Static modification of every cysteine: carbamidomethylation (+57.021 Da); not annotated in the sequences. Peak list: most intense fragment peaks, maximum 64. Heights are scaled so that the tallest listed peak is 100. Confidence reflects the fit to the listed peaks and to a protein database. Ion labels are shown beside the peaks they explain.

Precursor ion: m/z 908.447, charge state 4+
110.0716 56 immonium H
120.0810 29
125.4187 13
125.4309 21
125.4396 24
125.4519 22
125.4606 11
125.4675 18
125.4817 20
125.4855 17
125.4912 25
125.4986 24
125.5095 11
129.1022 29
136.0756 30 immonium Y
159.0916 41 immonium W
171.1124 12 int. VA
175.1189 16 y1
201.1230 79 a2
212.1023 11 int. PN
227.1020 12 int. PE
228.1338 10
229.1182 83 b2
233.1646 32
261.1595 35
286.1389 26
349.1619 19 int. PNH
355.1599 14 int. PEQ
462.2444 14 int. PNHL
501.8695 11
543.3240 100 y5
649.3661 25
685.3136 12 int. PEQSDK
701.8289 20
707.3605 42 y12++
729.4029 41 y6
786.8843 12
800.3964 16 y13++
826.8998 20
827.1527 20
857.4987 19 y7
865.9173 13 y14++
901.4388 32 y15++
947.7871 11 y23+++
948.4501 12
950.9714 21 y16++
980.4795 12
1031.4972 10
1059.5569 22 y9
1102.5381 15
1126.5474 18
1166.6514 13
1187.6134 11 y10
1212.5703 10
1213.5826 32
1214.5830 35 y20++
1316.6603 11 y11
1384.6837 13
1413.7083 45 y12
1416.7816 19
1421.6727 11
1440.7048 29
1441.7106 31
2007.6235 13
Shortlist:
1. DLVPNHLSYYLYNHVAMWPEQSDKWPTAVR selected as M+1 - 85%
Share of listed intensity explained: 53%
Backbone bonds with an ion: 15 of 29
Organism: Homo sapiens
Stretches of unproven order: D1-L2, V3-L7, S8-Y10, L11-H14, S22-D23, P26-V29

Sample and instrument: In terms of species, the sample is from Homo sapiens. Sample conditions: material: Burkitt lymphoma cells; extract: whole proteome; method: Q Exactive LC-MS/MS. The protease here was trypsin. Spectra were acquired by HCD fragmentation.